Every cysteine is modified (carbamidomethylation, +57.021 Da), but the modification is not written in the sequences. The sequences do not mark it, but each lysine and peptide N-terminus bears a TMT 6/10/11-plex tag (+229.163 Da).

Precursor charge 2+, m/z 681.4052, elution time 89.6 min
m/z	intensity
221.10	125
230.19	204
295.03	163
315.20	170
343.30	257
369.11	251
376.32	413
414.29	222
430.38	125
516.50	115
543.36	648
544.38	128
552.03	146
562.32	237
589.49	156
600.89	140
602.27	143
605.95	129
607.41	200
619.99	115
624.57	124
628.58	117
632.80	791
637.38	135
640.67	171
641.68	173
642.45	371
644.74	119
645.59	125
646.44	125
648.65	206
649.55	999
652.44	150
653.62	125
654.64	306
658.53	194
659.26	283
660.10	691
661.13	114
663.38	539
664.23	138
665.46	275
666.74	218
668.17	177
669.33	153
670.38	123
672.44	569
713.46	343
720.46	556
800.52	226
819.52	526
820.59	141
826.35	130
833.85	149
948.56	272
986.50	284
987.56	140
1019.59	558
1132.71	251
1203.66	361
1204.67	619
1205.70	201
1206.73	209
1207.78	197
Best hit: LAEVASGEK
P(correct): 0.99
Mods: only the fixed ones | Formula: C54[13C]8H106N12[15N]2O19 | Matched intensity: 41% | Source protein: 14-3-3 protein eta (Ywhah, P68510) | Position in protein: 134-142 | Species: Mus musculus | Peptide ends: one end was not made by the enzyme | Order not shown by the fragments: G7-E8
Labelled peaks: 376.32 is y1+ | 562.32 is y3+ | 649.55 is y4+ | 720.46 is y5+ | 819.52 is y6+ | 948.56 is y7+ | 1019.59 is y8+ | 343.30 is b1+ | 414.29 is b2+ | 543.36 is b3+ | 642.45 is b4+ | 713.46 is b5+ | 800.52 is b6+ | 986.50 is b8+ | 315.20 is a1+ | 672.44 is parent-H2O++ | 820.59 is y6+ isotope | 987.56 is b8+ isotope

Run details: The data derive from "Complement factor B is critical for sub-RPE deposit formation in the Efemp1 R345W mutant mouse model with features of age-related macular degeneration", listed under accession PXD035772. Species sampled: Mus musculus. Digestion was done with trypsin. For these measurements the instrument was Orbitrap Fusion Lumos and fragmentation was done by CID. The fragment scans are low resolution (about ±0.5 m/z).